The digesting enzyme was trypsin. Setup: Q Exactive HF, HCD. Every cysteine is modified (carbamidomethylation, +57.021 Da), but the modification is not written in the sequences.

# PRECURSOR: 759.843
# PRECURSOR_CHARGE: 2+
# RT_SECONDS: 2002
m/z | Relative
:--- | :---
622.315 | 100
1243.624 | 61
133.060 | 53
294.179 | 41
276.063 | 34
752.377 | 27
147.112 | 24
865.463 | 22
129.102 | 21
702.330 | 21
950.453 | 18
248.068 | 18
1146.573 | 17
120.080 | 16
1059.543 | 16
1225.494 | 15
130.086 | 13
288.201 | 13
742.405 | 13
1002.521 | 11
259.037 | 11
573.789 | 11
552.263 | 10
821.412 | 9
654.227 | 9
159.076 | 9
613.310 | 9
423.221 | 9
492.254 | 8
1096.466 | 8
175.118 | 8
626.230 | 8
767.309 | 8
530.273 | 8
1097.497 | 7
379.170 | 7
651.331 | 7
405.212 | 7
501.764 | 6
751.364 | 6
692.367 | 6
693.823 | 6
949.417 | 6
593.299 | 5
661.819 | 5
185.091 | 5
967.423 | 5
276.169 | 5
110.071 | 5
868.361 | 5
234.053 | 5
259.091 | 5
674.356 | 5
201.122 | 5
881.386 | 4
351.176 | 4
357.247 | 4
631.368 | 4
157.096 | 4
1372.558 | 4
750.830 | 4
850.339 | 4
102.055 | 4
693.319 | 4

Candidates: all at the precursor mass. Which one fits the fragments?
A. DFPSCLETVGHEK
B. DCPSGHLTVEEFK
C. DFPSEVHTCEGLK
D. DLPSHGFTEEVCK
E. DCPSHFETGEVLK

Which one? B, DCPSGHLTVEEFK. Looking at matched b and y ions, we get 3 for A, 22 for B, 3 for C, 3 for D and 10 for E.

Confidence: 99%
Ions assigned: y1 (147.11) | y2 (294.18) | y3 (423.22) | y4 (552.26) | y5 (651.33) | y6 (752.38) | y7 (865.46) | y8 (1002.52) | y8^2 (501.76) | y9 (1059.54) | y9^2 (530.27) | y10 (1146.57) | y10^2 (573.79) | y11 (1243.62) | y11^2 (622.32) | y12^2 (702.33) | b2 (276.06) | b6 (654.23) | b7 (767.31) | b8 (868.36) | b9 (967.42) | b10 (1096.47) | y1-H2O (129.10) | y1-NH3 (130.09) | y2-H2O (276.17) | y3-H2O (405.21) | y11-H2O^2 (613.31) | y12-H2O^2 (693.32) | y12-NH3^2 (693.82) | b8-H2O (850.34) | b9-H2O (949.42) | a2 (248.07) | a6 (626.23) | int(PS-CO) (157.10) | int(PS) (185.09) | int(TV) (201.12) | int(EE) (259.09) | int(PSGH) (379.17) | int(PSGHL) (492.25) | int(PSGHLT) (593.30) | imm(E) (102.06) | imm(H) (110.07) | imm(F) (120.08)